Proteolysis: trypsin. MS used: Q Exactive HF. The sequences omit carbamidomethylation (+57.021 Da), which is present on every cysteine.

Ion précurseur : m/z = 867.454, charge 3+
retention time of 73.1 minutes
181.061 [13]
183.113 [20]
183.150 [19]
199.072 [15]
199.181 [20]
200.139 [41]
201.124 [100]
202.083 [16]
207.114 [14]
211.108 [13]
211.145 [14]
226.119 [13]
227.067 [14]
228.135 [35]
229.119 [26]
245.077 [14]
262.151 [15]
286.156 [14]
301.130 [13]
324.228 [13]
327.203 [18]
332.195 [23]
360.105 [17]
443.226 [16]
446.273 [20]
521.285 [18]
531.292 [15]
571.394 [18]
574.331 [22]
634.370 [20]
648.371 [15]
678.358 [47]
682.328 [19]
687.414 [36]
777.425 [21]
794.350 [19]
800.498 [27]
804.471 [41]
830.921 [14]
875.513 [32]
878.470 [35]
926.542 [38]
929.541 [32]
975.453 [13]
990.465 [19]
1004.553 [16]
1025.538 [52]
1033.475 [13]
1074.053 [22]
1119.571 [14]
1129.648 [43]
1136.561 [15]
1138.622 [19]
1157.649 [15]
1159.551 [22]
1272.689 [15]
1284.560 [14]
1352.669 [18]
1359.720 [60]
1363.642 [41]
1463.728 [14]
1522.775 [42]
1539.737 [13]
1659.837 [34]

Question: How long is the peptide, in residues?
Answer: Peptide length = 24 residues.

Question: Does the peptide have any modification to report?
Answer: No, there is none to report.

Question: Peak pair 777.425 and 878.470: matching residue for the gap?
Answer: A gap of 101.045 fits threonine (T), residue mass 101.048.

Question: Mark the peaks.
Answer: 332.195 y3; 360.105 internal DED; 443.226 y4-17; 521.285 b5; 531.292 y5; 634.370 b6; 678.358 y6; 682.328 b13^2; 777.425 y7; 804.471 b8; 875.513 b9; 878.470 y8; 1004.553 b10; 1025.538 y9; 1119.571 b11; 1138.622 y10; 1363.642 b13; 1463.728 y13-18

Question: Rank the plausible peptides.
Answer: ALAHQLGLAEDEDVLFTVFAQGQK
Certainty: 99%

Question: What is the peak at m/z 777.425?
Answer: The identity of the m/z 777.425 peak is y7: the last 7 residues (VFAQGQK), charge 1+.

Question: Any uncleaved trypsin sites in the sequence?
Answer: The peptide contains none.

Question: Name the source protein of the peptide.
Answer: Plexin-A1 (PLXNA1, Q9UIW2), residues 323 to 346.